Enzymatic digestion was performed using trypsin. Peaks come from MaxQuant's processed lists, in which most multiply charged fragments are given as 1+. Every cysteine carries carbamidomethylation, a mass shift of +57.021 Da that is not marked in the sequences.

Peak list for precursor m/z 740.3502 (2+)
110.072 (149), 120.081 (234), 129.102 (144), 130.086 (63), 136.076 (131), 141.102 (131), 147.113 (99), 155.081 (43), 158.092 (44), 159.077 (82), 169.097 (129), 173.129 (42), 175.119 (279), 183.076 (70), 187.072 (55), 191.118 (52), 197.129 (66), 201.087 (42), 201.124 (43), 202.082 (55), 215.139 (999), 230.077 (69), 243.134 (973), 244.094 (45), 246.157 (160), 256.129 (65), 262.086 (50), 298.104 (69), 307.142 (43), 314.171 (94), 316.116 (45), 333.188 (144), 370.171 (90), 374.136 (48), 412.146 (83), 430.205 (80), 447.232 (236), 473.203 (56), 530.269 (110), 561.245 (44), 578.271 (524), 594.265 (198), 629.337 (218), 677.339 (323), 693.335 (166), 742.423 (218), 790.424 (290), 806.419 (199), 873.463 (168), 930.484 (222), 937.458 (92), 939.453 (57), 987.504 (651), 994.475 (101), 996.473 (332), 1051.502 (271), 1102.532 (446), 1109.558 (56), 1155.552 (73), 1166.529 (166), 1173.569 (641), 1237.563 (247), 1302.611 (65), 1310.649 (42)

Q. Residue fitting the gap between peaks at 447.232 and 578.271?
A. gap=131.039; residue=methionine (M); residue mass=131.040

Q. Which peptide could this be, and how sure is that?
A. LEADGGM(ox)LVMNGTR
How sure: fairly confident

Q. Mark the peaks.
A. 158.092: y1-NH3 | 159.077: int GT | 175.119: y1 | 183.076: int EA-H2O | 187.072: int AD | 201.087: int EA | 215.139: a2 | 230.077: int DGG | 243.134: b2 | 244.094: int ADG | 262.086: int GGM(ox) | 298.104: int EAD-H2O | 314.171: b3 | 316.116: int EAD | 333.188: y3 | 430.205: y4-NH3 | 447.232: y4 | 561.245: y5-NH3 | 578.271: y5 | 677.339: y6 | 790.424: y7 | 873.463: y8-CH4SO | 930.484: y9-CH4SO | 937.458: y8 | 987.504: y10-CH4SO | 994.475: y9 | 1051.502: y10 | 1102.532: y11-CH4SO | 1166.529: y11 | 1173.569: y12-CH4SO | 1237.563: y12 | 1302.611: y13-CH4SO

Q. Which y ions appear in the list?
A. y1, y3, y4, y5, y6, y7, y8, y9, y10, y11 and y12.

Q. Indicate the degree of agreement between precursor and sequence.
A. The theoretical value, m/z 740.3502, yields a relative error of +0.1 ppm.

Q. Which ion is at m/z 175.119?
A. At m/z 175.119: y1, corresponding to the last residue (R), charge 1+.

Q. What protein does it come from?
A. Phosphorylated adapter RNA export protein (LOC118266019, A0A2H1VB50, Spodoptera frugiperda), residues 246 to 259.